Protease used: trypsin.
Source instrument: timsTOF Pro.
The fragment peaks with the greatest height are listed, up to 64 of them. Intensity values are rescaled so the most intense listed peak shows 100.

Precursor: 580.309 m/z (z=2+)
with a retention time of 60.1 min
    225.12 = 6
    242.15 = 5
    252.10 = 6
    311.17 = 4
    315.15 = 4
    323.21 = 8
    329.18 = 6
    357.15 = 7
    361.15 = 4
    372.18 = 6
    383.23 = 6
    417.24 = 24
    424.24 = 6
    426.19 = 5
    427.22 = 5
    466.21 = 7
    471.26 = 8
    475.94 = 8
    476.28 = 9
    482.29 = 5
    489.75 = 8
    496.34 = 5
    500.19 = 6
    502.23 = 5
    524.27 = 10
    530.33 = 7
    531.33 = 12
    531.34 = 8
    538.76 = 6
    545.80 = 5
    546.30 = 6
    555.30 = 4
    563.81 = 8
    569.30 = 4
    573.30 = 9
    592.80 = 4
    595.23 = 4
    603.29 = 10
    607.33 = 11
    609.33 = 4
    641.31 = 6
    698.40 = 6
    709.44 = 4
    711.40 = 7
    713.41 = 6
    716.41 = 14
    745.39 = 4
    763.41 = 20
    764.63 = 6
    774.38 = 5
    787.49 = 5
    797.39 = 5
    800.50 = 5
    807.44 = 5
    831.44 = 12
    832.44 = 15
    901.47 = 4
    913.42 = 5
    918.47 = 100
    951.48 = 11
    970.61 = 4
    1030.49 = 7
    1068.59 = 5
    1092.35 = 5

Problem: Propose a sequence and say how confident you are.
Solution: LQSDWILER (very high, 99%)

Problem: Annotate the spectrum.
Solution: {"y3": 417.24, "y4": 530.33, "y5": 716.41, "y6": 831.44, "y7": 918.47, "b2": 242.15, "b3": 329.18, "y5-H2O": 698.40, "b2-NH3": 225.12, "b3-H2O": 311.17, "b4-H2O": 426.19}